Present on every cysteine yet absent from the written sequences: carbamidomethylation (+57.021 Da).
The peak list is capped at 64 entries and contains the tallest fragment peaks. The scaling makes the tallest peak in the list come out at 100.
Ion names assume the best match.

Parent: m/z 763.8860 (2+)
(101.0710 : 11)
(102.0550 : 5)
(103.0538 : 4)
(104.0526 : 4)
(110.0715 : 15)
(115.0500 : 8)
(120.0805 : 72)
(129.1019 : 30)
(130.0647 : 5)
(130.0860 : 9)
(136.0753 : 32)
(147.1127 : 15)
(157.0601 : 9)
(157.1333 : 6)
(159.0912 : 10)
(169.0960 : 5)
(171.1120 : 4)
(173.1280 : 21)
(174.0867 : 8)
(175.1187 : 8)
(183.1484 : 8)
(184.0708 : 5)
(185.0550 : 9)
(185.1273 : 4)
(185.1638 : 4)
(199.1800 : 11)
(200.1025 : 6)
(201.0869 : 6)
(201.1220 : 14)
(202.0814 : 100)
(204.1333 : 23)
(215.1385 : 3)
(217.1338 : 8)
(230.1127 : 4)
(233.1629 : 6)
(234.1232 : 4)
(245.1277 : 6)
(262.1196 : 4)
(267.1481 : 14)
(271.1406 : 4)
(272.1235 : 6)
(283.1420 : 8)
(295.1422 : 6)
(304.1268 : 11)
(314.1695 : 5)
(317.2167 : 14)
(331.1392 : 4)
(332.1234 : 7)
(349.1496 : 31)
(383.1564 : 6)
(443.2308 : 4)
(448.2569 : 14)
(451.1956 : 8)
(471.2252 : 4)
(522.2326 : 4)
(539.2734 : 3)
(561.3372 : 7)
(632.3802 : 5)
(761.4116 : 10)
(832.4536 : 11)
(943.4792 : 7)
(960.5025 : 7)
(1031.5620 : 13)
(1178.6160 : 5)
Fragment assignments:
147.11 → y1+ +K
204.13 → y2+ +G
317.22 → y3+ +L
448.26 → y4+ +M
561.34 → y5+ +L
632.38 → y6+ +A
761.41 → y7+ +E
832.45 → y8+ +A
960.50 → y9+ +Q
1031.56 → y10+ +A
1178.62 → y11+ +F
202.08 → b2+ +SN
349.15 → b3+ +F
129.10 → y1-H2O+
130.09 → y1-NH3+
943.48 → y9-NH3+
184.07 → b2-H2O+
185.06 → b2-NH3+
331.14 → b3-H2O+
332.12 → b3-NH3+
174.09 → a2+
157.13 → int AL-CO
171.11 → int LG
185.13 → int AL
200.10 → int AQ
201.09 → int AE
234.12 → int NF-CO
262.12 → int NF
267.15 → int FF-CO
271.14 → int AQA
272.12 → int AEA
295.14 → int FF
314.17 → int EAL
101.07 → Imm-Q
102.06 → Imm-E
104.05 → Imm-M
120.08 → Imm-F
Peptide candidates:
* SNFFAQAEALMLGK (near certain, 99%)
Modified residues: none | Calculated monoisotopic mass: 1525.7599 Da | Mass error: -1.6 ppm | Bond coverage: 12 of 13 | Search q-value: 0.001 | Observed mass: 1525.757 Da | Termini: one end was not made by the enzyme

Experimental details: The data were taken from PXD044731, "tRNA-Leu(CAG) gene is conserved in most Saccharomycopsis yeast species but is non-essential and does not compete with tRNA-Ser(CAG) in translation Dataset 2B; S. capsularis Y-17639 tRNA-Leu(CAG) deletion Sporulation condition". The sample derives from Saccharomycopsis capsularis. Experimental condition: strain: NRRL Y-17639; genotype: tRNA-Leu(CAG) deletion; material: cells; treatment: sporulation condition; medium: YM agar; time: 24 days at 25 °C. The protease used was trypsin. Which instrument and fragmentation? Q Exactive and HCD.